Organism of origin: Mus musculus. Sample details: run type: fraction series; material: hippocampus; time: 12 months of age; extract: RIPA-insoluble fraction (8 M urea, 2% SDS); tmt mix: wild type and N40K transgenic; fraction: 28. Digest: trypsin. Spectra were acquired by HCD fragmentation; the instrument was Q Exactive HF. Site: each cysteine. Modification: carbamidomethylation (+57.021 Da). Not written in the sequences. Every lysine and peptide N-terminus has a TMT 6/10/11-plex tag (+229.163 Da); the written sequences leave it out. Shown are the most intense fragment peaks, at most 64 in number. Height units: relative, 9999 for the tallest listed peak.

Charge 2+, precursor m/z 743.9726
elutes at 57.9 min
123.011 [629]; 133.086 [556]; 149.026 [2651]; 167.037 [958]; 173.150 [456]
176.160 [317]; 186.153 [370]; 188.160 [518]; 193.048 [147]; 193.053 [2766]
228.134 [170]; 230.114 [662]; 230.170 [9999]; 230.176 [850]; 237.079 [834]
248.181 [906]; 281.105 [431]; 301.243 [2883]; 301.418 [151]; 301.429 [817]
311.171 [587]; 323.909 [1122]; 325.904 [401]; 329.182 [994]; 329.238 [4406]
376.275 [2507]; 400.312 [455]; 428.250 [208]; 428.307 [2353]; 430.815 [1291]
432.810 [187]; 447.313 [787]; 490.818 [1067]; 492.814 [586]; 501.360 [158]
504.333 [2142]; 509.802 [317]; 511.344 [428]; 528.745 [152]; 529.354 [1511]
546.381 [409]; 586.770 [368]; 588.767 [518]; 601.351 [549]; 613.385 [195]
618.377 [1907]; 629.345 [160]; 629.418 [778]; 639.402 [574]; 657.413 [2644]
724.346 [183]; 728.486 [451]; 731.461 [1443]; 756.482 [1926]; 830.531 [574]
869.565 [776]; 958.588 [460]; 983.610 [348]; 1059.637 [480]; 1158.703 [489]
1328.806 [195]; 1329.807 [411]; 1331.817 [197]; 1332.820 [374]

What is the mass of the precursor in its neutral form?
1485.931 Da, the result of (m/z minus 1.00728) times 2.

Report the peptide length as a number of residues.
Peptide length = 10 residues.

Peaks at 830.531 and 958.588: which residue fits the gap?
They sit 128.057 apart, and that matches glutamine (Q) (residue mass 128.059).

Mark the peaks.
| m/z | ion |
|---|---|
| 376.275 | y1+ +K |
| 447.313 | y2+ +A |
| 504.333 | y3+ +G |
| 618.377 | y4+ +N |
| 731.461 | y5+ +I |
| 830.531 | y6+ +V |
| 958.588 | y7+ +Q |
| 1059.637 | y8+ +T |
| 1158.703 | y9+ +V |
| 329.238 | b1+ +V |
| 428.307 | b2+ +V |
| 529.354 | b3+ +T |
| 657.413 | b4+ +Q |
| 756.482 | b5+ +V |
| 869.565 | b6+ +I |
| 983.610 | b7+ +N |
| 601.351 | y4-NH3+ |
| 511.344 | b3-H2O+ |
| 639.402 | b4-H2O+ |
| 301.243 | a1+ |
| 400.312 | a2+ |
| 501.360 | a3+ |
| 629.418 | a4+ |
| 728.486 | a5+ |
| 228.134 | int QV |
| 230.114 | int TQ |
| 311.171 | int VTQ-H2O |
| 329.182 | int VTQ |
| 428.250 | int VTQV |
| 230.170 | intact tag |

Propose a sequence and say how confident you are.
VVTQVINGAK
Posterior probability: 99%

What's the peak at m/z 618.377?
The ion at m/z 618.377 is y4+, corresponding to the last 4 residues (NGAK), charge 1+.